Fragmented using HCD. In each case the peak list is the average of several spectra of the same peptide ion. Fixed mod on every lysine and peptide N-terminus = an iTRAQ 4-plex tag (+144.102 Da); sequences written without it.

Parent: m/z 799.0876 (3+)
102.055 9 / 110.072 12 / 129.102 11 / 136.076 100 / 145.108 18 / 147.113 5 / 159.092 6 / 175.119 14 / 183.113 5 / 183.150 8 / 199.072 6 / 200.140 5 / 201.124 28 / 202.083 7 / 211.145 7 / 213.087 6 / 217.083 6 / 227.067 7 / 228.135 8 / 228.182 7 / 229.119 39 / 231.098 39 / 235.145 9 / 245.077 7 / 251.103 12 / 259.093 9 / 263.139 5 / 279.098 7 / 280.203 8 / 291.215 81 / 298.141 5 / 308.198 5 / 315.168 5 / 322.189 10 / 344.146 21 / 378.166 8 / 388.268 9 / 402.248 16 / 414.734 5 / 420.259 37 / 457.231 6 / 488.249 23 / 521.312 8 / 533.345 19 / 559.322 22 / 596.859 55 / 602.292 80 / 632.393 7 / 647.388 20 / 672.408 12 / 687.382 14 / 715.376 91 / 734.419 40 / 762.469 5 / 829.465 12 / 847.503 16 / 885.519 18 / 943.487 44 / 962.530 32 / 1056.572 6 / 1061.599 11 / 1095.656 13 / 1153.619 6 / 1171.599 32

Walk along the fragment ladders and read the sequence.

Precursor m/z 799.0876 at 3+ works out to 2394.241 Da neutral mass.

y ladder (C-terminus first), start = water + proton (19.018):
y1 291.215: +272.197 = K(+144.10)
y2 420.259: +129.044 = E
y3 533.345: +113.086 = L/I
y4 647.388: +114.043 = N
y5 734.419: +87.031 = S
y6 847.503: +113.084 = L/I
y7 962.530: +115.027 = D
y8 1061.599: +99.069 = V
From: last y ion; to: whole peptide (MH+); difference: 1333.65 = an unresolved gap

Reading from the N-terminal end, the b series starts at a proton (1.007):
b(n) 488.249: +487.242 = an unresolved gap
b(n) 602.292: +114.043 = N
b(n) 715.376: +113.084 = L/I
b(n) 943.487: +228.111 = possibly D + L/I, or E + V, or M + P (order not shown)
b(n) 1056.572: +113.085 = L/I
b(n) 1171.599: +115.027 = D

Across the two ladders, b 1171.599 to the complement of y 1061.599: 163.06 = Y

From these steps alone: (487.242 Da)NL(228.111 Da)LDYVDLSNLEK. Mass does not tell L from I, so L stands for either.

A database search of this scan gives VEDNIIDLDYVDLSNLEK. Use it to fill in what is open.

Gap 487.242 -> [iTRAQ4plex]-VED (487.240)
Gap 228.111 -> ID (228.111)
Calculated mass 2394.241 Da; observed 2394.241 Da.

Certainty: very strong, 99%
Peak identities:
102.055: imm. E
136.076: imm. Y
145.108: whole tag
183.113: int(LS-H2O)
200.140: int(NI-CO)
201.124: int(LS)
202.083: int(SN)
217.083: int(ED-CO)
227.067: int(ED-H2O)
228.135: int(NI)
229.119: int(ID)
235.145: int(YV-CO)
245.077: int(ED)
251.103: int(DY-CO)
263.139: int(YV)
279.098: int(DY)
291.215: y1
315.168: int(LSN)
344.146: int(DLD)
378.166: int(DYV)
402.248: y2-H2O
420.259: y2
457.231: int(IDLD)
488.249: b3
533.345: y3
602.292: b4
647.388: y4
687.382: a5
715.376: b5
734.419: y5
847.503: y6
943.487: b7
962.530: y7
1056.572: b8
1061.599: y8
1171.599: b9